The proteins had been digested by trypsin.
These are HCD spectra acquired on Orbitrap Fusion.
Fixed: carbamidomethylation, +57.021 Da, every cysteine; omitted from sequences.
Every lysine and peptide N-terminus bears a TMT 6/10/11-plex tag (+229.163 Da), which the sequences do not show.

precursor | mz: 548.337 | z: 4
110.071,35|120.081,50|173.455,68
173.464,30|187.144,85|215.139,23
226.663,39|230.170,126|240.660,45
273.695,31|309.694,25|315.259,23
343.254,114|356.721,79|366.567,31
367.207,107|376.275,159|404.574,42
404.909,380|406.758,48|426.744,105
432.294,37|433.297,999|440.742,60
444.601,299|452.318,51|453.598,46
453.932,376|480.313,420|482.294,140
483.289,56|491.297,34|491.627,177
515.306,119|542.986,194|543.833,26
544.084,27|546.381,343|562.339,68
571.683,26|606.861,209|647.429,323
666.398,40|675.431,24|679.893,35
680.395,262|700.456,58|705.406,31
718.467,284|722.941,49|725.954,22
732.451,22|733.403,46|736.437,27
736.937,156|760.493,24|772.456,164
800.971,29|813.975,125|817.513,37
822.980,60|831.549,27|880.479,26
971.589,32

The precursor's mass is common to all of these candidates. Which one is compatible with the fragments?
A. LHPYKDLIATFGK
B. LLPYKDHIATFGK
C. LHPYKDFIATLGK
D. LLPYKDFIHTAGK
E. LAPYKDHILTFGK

LHPYKDFIATLGK, candidate C.

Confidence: 99%
Matched peaks: y1 (376.275), y2 (433.297), y3 (546.381), y3(2+) (273.695), y4 (647.429), y5 (718.467), y6 (831.549), y9(2+) (725.954), b1 (343.254), b2 (480.313), b2(2+) (240.660), b5(3+) (366.567), b6(2+) (606.861), b6(3+) (404.909), b7(2+) (680.395), b7(3+) (453.932), b8(2+) (736.937), b8(3+) (491.627), b9(2+) (772.456), b9(3+) (515.306), b10(2+) (822.980), y5-H2O (700.456), b10-H2O(2+) (813.975), a1 (315.259), a2 (452.318), precursor-H2O(4+) (543.833), precursor-NH3(4+) (544.084), internal-TL-CO (187.144), internal-TL (215.139), internal-PYKDF (880.479), imm H (110.071), imm F (120.081), whole tag (230.170)